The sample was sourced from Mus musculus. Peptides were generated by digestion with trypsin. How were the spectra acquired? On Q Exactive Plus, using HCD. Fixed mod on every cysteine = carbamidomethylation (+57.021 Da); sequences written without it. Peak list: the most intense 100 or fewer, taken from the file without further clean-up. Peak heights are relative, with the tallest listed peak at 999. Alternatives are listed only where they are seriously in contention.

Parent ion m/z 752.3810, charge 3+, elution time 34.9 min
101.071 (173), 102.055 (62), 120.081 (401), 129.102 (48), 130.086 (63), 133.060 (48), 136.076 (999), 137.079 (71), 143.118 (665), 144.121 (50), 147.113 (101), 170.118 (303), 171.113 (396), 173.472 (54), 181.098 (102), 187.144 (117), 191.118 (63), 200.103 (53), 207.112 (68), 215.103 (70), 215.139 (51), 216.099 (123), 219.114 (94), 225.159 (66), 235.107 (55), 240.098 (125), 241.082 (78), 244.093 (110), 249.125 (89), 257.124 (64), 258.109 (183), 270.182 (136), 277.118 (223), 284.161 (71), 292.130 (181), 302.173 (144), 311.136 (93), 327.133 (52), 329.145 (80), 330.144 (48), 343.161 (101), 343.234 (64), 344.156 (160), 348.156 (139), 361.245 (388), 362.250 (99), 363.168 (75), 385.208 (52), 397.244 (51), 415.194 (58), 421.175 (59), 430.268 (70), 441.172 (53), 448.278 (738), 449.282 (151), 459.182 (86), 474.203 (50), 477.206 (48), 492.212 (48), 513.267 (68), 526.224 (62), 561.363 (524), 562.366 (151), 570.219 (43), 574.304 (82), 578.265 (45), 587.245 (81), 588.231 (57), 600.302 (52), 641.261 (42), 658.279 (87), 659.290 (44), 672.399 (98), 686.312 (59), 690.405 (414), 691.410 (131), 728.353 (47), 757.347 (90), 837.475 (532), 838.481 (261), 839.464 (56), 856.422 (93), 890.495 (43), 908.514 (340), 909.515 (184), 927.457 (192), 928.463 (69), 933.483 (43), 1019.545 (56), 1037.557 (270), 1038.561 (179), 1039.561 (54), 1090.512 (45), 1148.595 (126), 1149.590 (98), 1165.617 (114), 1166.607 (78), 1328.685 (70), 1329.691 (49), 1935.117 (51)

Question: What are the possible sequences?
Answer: GIVDQSQQAYQEAFEISK[+86.0368]K (90%)

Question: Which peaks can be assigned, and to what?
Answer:
147.11 → y1
361.25 → y2
448.28 → y3
561.36 → y4
690.41 → y5
837.48 → y6
908.51 → y7
1037.56 → y8
1165.62 → y9
1328.69 → y10
171.11 → b2
270.18 → b3
385.21 → b4
513.27 → b5
600.30 → b6
728.35 → b7
856.42 → b8
927.46 → b9
1090.51 → b10
129.10 → y1-H2O
130.09 → y1-NH3
343.23 → y2-H2O
430.27 → y3-H2O
672.40 → y5-H2O
890.50 → y7-H2O
1019.55 → y8-H2O
1148.60 → y9-NH3
574.30 → y9-H2O^2+
143.12 → a2
191.12 → internal-AF-CO
200.10 → internal-QA
207.11 → internal-AY-CO
215.10 → internal-VD
216.10 → internal-QS
219.11 → internal-AF
235.11 → internal-AY
240.10 → internal-QE-H2O
244.09 → internal-DQ
249.13 → internal-FE-CO
257.12 → internal-QQ
258.11 → internal-QE
277.12 → internal-FE
284.16 → internal-SK[+86.0368]-H2O
292.13 → internal-YQ
302.17 → internal-SK[+86.0368]
311.14 → internal-QEA-H2O
329.15 → internal-QEA
330.14 → internal-EAF-H2O
343.16 → internal-VDQ
344.16 → internal-QSQ
348.16 → internal-EAF
363.17 → internal-QAY
415.19 → internal-SQQA
421.18 → internal-YQE
459.18 → internal-DQSQ
492.21 → internal-AYQE
101.07 → imm(Q)
102.06 → imm(E)
120.08 → imm(F)
136.08 → imm(Y)
137.08 → imm(Y) 13C
144.12 → a2 13C
362.25 → y2 13C
449.28 → y3 13C
562.37 → y4 13C
691.41 → y5 13C
838.48 → y6 13C
909.52 → y7 13C
928.46 → b9 13C
1038.56 → y8 13C
1039.56 → y8 13C2
1149.59 → y9-NH3 13C
1329.69 → y10 13C

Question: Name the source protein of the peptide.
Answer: 14-3-3 protein zeta/delta (Ywhaz, P63101), residues 140 to 158.

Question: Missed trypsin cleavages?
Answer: No site was missed.

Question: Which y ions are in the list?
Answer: y1, y2, y3, y4, y5, y6, y7, y8, y9 and y10.